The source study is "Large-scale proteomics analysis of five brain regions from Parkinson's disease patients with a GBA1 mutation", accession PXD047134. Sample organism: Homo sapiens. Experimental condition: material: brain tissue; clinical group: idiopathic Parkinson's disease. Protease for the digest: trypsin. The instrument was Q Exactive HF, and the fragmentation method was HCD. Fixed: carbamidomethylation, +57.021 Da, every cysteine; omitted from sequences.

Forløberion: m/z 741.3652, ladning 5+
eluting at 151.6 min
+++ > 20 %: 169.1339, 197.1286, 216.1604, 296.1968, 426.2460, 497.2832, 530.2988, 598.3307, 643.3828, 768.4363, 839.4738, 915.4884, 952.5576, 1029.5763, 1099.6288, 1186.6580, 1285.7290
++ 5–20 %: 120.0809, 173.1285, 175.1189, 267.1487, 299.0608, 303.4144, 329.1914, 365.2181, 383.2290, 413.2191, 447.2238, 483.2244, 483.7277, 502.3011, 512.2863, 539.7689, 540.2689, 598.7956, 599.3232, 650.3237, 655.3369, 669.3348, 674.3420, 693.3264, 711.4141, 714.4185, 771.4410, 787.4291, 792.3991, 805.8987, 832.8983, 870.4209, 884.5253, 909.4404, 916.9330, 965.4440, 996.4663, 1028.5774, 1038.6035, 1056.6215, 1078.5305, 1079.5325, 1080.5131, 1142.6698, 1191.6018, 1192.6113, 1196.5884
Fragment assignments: 175.1189 (y1); 909.4404 (y8); 996.4663 (y9); 1196.5884 (y11); 598.7956 (y11 2+); 655.3369 (y12 2+); 805.8987 (y15 2+); 870.4209 (y16 2+); 693.3264 (b7); 792.3991 (b8); 447.2238 (b9 2+); 832.8983 (b17 2+); 916.9330 (b19-H2O 2+)
Interpretation: HVGDLGNVTADKDGVADVSIEDSVISLSGD[-18.0106]HCIIGR (prob. 0.35)